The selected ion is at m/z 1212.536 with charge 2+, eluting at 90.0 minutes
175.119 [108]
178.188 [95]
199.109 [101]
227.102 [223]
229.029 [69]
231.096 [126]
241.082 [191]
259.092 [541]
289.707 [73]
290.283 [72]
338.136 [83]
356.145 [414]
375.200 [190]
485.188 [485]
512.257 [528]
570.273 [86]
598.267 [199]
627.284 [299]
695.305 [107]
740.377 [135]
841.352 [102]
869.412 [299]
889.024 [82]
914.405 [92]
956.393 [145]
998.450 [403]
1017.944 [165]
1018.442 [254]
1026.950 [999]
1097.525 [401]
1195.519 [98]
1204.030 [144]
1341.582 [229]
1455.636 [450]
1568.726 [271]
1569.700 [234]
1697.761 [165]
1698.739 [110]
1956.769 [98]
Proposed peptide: EEIPEEELNEDVEEIDHAER (0.99)
PTMs: none | Molecular formula: C100H154N26O44 | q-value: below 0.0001 | Organism: Homo sapiens
Peak labels: 175.119 -> y1 | 199.109 -> internal PE-CO | 227.102 -> internal PE | 231.096 -> a2 | 241.082 -> b2-H2O | 259.092 -> b2 | 338.136 -> internal PEE-H2O | 356.145 -> internal PEE | 375.200 -> y3 | 485.188 -> internal PEEE | 512.257 -> y4 | 570.273 -> a5 | 598.267 -> b5 | 627.284 -> y5 | 740.377 -> y6 | 869.412 -> y7 | 998.450 -> y8 | 1017.944 -> y17-H2O++ | 1018.442 -> y17-NH3++ | 1026.950 -> y17++ | 1097.525 -> y9 | 1204.030 -> prec-NH3++ | 1341.582 -> y11 | 1455.636 -> y12 | 1568.726 -> y13 | 1697.761 -> y14

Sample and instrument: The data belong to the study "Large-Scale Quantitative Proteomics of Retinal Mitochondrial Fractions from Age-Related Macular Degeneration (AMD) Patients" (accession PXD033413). The sample comes from Homo sapiens. Label-free quantitative proteomics of organelle (mitochondria)-enriched fractions of retinal pigment epithelium from human donor eyes, comparing donors without AMD (Minnesota Grading System stage 1) with donors with early AMD (stage 2). The aim is to find dysregulation of the RPE mitochondrial proteome during the transition from healthy aging to early AMD. The sample: material: retinal pigment epithelium, organelle-enriched fraction; clinical group: early AMD (Minnesota Grading System stage 2). The proteins had been digested by trypsin. MS instrument: Orbitrap Fusion Lumos.